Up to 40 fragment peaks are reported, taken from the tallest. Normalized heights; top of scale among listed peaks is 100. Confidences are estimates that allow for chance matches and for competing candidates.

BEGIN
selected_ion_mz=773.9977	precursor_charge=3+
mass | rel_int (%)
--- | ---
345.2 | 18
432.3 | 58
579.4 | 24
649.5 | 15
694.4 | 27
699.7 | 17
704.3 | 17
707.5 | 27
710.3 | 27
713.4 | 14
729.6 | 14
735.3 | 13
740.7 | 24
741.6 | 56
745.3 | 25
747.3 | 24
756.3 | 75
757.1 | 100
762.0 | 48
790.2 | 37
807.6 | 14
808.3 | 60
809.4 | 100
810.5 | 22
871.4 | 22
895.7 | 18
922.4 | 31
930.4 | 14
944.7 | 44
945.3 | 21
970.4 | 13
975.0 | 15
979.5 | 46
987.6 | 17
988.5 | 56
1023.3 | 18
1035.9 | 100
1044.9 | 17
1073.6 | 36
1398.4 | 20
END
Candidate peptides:
1. ASVNS[Phospho]PTASQMDELDDFSIGR, 0.90
2. AS[Phospho]VNSPTASQMDELDDFSIGR, 0.05
Theoretical neutral mass: 2318.9726 Da
Error: -0.6 ppm
Share of listed intensity explained: 82%
Backbone bonds with an ion: 12 of 20
Stretches of unproven order: A1-N4, S5-A8, M11-E13
Peak identities under the best match:
345.2,y3
432.3,y4
579.4,y5
649.5,y11++
694.4,y6
699.7,b13++
704.3,y12-H2O++
707.5,b14-H3PO4++
710.3,b8-H3PO4
713.4,y12++
741.6,p-H3PO4+++
747.3,b14-H2O++
756.3,b14++
757.1,y13++
790.2,b8-H2O
808.3,b8
809.4,y7
810.5,y7 isotope
871.4,b16++
922.4,y8
944.7,b17++
975.0,y17++
979.5,b18-H2O++
988.5,b18++
1035.9,b19-H2O++
1044.9,b19++
1073.6,b20++
1398.4,b13

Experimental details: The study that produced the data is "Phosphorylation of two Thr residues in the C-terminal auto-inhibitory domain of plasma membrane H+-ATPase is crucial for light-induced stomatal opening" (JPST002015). Sample organism: Arabidopsis thaliana. Conditions of this sample: material: guard cell protoplasts; extract: phosphopeptides (HAMMOC enrichment). Digestion protease: trypsin. Run on LTQ Orbitrap. MS2 resolution: low (0.5 m/z tolerance).